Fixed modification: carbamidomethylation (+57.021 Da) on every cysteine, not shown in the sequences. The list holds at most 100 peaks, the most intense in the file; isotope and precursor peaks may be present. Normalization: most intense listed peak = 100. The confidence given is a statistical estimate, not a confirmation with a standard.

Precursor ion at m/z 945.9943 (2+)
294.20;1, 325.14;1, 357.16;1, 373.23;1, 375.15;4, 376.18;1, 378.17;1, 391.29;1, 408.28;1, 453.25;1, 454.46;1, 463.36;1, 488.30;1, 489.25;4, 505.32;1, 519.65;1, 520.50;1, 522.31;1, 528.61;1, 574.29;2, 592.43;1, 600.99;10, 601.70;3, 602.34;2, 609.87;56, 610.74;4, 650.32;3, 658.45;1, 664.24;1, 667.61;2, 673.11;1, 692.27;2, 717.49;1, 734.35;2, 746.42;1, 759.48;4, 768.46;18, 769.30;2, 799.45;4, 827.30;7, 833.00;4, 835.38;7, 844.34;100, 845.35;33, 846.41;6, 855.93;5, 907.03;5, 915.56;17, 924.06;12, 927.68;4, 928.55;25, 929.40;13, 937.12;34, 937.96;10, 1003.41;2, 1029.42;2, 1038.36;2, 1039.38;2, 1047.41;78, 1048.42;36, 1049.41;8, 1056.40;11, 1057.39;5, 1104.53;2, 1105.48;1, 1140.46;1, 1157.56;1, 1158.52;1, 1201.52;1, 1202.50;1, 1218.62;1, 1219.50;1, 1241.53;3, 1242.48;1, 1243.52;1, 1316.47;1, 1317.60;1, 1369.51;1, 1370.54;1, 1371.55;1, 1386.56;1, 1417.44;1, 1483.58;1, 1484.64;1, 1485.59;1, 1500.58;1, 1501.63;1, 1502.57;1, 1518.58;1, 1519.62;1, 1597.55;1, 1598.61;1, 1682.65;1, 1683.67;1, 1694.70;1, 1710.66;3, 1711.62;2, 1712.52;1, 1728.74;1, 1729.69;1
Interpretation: LLETTDR[+6.0201]PDGHQNNLR[+6.0201] (prob. 0.99)
Mods: a heavy SILAC label on R7 and a heavy SILAC label on R16; Chemical formula: C65[13C]12H127N27O28; Calculated monoisotopic mass: 1889.9746 Da; Mass error: -0.3 ppm; Intensity explained: 75%; Backbone bonds with an ion: 8 of 15; Organism: Homo sapiens; Residues the ladder does not order: T4-D6, P8-D9, G10-H11, Q12-N14
Fragment annotation: {"600.99": "y10-H2O^2", "609.87": "y10^2", "650.32": "y5", "759.48": "y13-H2O^2", "768.46": "y13^2", "799.45": "b14^2", "827.30": "y7-NH3", "833.00": "y14^2", "835.38": "b7", "844.34": "y7", "845.35": "y7 13C", "855.93": "b15^2", "915.56": "b8-NH3", "937.12": "prec-H2O^2", "1029.42": "b9-H2O", "1038.36": "y9-H2O", "1039.38": "y9-NH3", "1047.41": "b9", "1048.42": "b9 13C", "1056.40": "y9", "1057.39": "y9 13C", "1241.53": "b11", "1242.48": "b11 13C", "1710.66": "b15", "1711.62": "b15 13C"}

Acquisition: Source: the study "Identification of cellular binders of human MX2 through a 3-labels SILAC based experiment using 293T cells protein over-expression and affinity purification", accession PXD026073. The biological source of the sample is Homo sapiens. Sample details: strain: 293T; material: cell lysate; extract: streptavidin affinity purification. Digestion: trypsin. For these measurements the instrument was LTQ Orbitrap Velos. Fragment tolerance: 0.5 m/z.